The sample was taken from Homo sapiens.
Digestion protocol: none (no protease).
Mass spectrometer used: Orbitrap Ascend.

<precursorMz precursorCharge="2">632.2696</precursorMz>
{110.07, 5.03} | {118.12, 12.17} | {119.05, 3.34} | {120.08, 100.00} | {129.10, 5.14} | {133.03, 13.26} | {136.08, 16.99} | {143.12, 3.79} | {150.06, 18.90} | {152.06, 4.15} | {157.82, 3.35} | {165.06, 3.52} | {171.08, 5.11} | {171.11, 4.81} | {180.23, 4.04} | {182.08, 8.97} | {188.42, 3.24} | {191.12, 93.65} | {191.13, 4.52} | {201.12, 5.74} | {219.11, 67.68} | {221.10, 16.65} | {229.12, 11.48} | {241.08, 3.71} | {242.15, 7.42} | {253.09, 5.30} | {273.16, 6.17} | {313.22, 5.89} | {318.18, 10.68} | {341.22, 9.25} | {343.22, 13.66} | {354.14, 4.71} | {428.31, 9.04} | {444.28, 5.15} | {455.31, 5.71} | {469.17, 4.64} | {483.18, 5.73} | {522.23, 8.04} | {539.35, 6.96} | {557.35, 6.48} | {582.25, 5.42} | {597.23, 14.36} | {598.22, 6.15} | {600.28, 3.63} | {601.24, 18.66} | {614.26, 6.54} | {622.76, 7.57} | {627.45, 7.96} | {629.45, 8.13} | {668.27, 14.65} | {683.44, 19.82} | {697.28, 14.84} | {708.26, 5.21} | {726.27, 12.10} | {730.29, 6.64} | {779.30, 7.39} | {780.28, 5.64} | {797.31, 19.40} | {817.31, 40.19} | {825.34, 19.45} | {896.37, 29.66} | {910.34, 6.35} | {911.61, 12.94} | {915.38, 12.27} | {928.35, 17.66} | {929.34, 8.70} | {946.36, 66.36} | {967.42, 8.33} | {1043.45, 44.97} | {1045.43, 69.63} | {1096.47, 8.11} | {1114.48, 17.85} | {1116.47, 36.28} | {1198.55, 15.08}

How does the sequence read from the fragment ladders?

Precursor m/z 632.2696, charge 2+, neutral mass 1262.525 Da.

y series read C-terminus first; origin at water plus a proton (19.018):
y1 150.06: +131.04 = M
y2 221.10: +71.04 = A
y ion 601.24: +380.14 = a stretch of undetermined residues
y ion 730.29: +129.05 = E
y ion 817.31: +87.02 = S
y ion 946.36: +129.05 = E
y ion 1045.43: +99.07 = V
y ion 1116.47: +71.04 = A
What is left from the last y ion to MH+: 147.06 = F

b series (read from the N-terminus; start 1.007, a proton):
b2 219.11: +218.10 = tentatively A + F, order unknown
b3 318.18: +99.07 = V
b ion 915.38: +597.20 = a stretch of undetermined residues
b ion 1043.45: +128.07 = Q
b ion 1114.48: +71.03 = A
Taking water and the last b ion from MH+ leaves 131.04 = M

Between the cleavages of b 915.38 and y 601.24, by the precursor mass: 252.08 = tentatively D + H, order unknown

Sequence with mass gaps: FAVESE{252.08}QAM.

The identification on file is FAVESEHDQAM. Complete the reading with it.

252.08: HD, 252.086 by calculation
The whole peptide comes to 1262.524 Da, against 1262.525 measured.

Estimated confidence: 99%
Assignments:
120.08,imm. F
191.12,a2
1045.43,y9
219.11,b2
946.36,y8
1043.45,b9
817.31,y7
1116.47,y10
150.06,y1
601.24,y5
1114.48,b10
928.35,y8-H2O
221.10,y2
915.38,b8
229.12,int. VE
318.18,b3
929.34,y8-NH3
1096.47,b10-H2O
522.23,b9^2
730.29,y6
201.12,int. VE-CO
483.18,int. ESEH
253.09,int. HD
110.07,imm. H
171.11,int. AV
354.14,int. SEH
469.17,int. SEHD
143.12,int. AV-CO